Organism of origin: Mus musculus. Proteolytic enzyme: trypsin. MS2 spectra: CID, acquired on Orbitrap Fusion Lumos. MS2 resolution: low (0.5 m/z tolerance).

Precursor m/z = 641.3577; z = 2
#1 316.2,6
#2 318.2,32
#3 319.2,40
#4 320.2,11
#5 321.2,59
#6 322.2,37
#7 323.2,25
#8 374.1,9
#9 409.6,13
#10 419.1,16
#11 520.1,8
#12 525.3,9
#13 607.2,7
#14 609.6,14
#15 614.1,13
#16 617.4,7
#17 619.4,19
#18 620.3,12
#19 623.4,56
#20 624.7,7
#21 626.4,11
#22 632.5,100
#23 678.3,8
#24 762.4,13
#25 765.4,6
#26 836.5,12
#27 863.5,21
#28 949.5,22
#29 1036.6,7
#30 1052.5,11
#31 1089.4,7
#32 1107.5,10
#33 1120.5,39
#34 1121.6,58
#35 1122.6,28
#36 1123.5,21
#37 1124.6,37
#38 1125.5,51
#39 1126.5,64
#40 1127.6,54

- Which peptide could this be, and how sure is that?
  [+304.2071]-NTSASALSAR
Chance of being right: 99%

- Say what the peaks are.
  762.4 is y8; 863.5 is y9; 419.1 is b1; 607.2 is b3; 678.3 is b4; 765.4 is b5; 836.5 is b6; 949.5 is b7; 1036.6 is b8; 1107.5 is b9; 316.2 is y3-NH3; 632.5 is p-H2O++

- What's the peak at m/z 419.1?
  What appears at m/z 419.1 is b1, namely the first residue (N), charge 1+.